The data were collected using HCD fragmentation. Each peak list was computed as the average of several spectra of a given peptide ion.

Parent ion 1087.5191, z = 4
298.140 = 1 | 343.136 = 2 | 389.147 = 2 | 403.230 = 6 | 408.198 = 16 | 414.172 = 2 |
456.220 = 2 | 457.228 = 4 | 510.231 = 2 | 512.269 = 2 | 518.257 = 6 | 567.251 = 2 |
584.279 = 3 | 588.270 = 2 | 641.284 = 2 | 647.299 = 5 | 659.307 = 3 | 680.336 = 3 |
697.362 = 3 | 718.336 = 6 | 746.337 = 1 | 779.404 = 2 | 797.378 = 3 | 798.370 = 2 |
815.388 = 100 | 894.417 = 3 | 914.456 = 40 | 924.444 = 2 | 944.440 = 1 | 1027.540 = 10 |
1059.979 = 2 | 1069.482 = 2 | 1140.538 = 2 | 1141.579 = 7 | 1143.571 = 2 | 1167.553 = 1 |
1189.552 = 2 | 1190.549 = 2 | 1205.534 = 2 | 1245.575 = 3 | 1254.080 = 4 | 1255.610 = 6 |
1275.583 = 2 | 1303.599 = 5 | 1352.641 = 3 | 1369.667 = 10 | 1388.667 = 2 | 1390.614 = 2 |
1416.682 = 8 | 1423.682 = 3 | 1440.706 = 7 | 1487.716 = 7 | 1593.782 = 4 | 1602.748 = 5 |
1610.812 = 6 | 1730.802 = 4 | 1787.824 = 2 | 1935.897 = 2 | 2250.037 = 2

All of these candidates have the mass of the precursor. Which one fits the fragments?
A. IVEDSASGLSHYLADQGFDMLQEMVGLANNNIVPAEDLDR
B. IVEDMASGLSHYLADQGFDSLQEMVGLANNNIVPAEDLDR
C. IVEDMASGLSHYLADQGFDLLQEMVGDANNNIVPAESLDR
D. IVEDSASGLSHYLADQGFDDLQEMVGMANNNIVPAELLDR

The answer is IVEDMASGLSHYLADQGFDSLQEMVGLANNNIVPAEDLDR, option B. b and y ions that find a matching peak: 17 for A, 27 for B, 13 for C and 2 for D.

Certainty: 0.99
Ions assigned: y3+ 403.23 | y4+ 518.26 | y5+ 647.30 | y6+ 718.34 | y7+ 815.39 | y7++ 408.20 | y8+ 914.46 | y9+ 1027.54 | y10+ 1141.58 | y12+ 1369.67 | y13+ 1440.71 | y15+ 1610.81 | b4+ 457.23 | b5+ 588.27 | b6+ 659.31 | b7+ 746.34 | b11+ 1140.54 | b12+ 1303.60 | b13+ 1416.68 | b14+ 1487.72 | b15+ 1602.75 | b16+ 1730.80 | b17+ 1787.82 | b17++ 894.42 | b21+ 2250.04 | b22++ 1189.55 | b23++ 1254.08 | y7-H2O+ 797.38 | y12-NH3+ 1352.64 | y13-NH3+ 1423.68 | y15-NH3+ 1593.78 | b20-H2O++ 1059.98 | internal PAE 298.14 | internal NNN 343.14 | internal QEM 389.15 | internal ANNN 414.17 | internal NNNI 456.22 | internal PAEDLD 641.28 | y7-H2O+ 13C 798.37